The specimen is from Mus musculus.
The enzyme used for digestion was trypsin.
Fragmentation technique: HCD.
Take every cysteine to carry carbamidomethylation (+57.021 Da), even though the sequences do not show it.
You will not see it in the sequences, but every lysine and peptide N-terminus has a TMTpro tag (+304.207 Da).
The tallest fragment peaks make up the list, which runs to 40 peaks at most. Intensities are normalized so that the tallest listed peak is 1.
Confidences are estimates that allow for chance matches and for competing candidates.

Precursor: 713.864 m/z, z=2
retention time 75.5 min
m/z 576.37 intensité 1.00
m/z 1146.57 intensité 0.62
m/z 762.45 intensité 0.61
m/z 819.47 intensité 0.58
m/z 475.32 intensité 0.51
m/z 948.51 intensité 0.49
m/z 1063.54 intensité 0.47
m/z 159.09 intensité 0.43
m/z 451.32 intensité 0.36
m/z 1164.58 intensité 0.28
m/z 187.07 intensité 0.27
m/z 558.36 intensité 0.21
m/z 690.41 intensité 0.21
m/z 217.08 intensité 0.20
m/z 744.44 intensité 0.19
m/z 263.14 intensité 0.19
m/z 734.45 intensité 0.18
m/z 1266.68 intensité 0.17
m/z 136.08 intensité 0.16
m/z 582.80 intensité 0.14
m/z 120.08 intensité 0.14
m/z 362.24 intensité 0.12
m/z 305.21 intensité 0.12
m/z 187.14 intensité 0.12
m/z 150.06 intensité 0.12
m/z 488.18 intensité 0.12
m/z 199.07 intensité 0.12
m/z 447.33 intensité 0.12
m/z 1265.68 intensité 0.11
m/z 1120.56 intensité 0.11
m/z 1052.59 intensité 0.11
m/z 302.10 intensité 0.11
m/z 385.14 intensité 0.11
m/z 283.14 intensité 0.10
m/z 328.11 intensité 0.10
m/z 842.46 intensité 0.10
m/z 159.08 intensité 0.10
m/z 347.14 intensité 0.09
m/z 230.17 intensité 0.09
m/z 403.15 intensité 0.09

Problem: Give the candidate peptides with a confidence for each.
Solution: GITWGEDTLM (99%)

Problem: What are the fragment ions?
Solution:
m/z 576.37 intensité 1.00 [b3]
m/z 1146.57 intensité 0.62 [b8-18]
m/z 762.45 intensité 0.61 [b4]
m/z 819.47 intensité 0.58 [b5]
m/z 475.32 intensité 0.51 [b2]
m/z 948.51 intensité 0.49 [b6]
m/z 1063.54 intensité 0.47 [b7]
m/z 159.09 intensité 0.43 [Imm-W]
m/z 451.32 intensité 0.36 [unknown]
m/z 1164.58 intensité 0.28 [b8]
m/z 187.07 intensité 0.27 [int. GE]
m/z 558.36 intensité 0.21 [b3-18]
m/z 690.41 intensité 0.21 [unknown]
m/z 217.08 intensité 0.20 [int. DT]
m/z 744.44 intensité 0.19 [b4-18]
m/z 263.14 intensité 0.19 [y2]
m/z 734.45 intensité 0.18 [a4]
m/z 1266.68 intensité 0.17 [unknown]
m/z 136.08 intensité 0.16 [unknown]
m/z 582.80 intensité 0.14 [unknown]
m/z 120.08 intensité 0.14 [unknown]
m/z 362.24 intensité 0.12 [b1]
m/z 305.21 intensité 0.12 [intact tag]
m/z 187.14 intensité 0.12 [unknown]
m/z 150.06 intensité 0.12 [y1]
m/z 488.18 intensité 0.12 [int. WGED]
m/z 199.07 intensité 0.12 [int. DT-18]
m/z 447.33 intensité 0.12 [a2]
m/z 1265.68 intensité 0.11 [unknown]
m/z 1120.56 intensité 0.11 [unknown]
m/z 1052.59 intensité 0.11 [unknown]
m/z 302.10 intensité 0.11 [int. GED]
m/z 385.14 intensité 0.11 [unknown]
m/z 283.14 intensité 0.10 [unknown]
m/z 328.11 intensité 0.10 [unknown]
m/z 842.46 intensité 0.10 [unknown]
m/z 159.08 intensité 0.10 [int. GE-28]
m/z 347.14 intensité 0.09 [unknown]
m/z 230.17 intensité 0.09 [unknown]
m/z 403.15 intensité 0.09 [int. GEDT]

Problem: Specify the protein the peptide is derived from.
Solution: Cytochrome c, somatic (Cycs, P62897), residues 57 to 66.